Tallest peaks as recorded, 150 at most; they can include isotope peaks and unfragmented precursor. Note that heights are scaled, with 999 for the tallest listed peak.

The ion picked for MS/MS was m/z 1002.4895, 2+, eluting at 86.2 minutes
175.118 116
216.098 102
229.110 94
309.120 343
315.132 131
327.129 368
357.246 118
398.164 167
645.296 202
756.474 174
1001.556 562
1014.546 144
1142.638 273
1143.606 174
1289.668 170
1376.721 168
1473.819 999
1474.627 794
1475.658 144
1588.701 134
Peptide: ESQADPSFQEELNQLLR
Match confidence: highly likely
Modified residues: none
Theoretical neutral mass: 2002.9596 Da
Intensity explained: 35%
Protein: Tryptophan synthase beta chain (trpB, Q97P32)
Precursor neutral mass: 2002.964 Da
Peaks accounted for: 175.118 (y1), 756.474 (y6), 1014.546 (y8), 1142.638 (y9), 1289.668 (y10), 1376.721 (y11), 1475.658 (b13), 327.129 (b3-H2O), 398.164 (b4-H2O), 315.132 (internal QAD)

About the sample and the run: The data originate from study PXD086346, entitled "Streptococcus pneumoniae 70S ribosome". Sample source (organism): Streptococcus pneumoniae TIGR4. enzyme=trypsin. Instrument used: Q Exactive HF.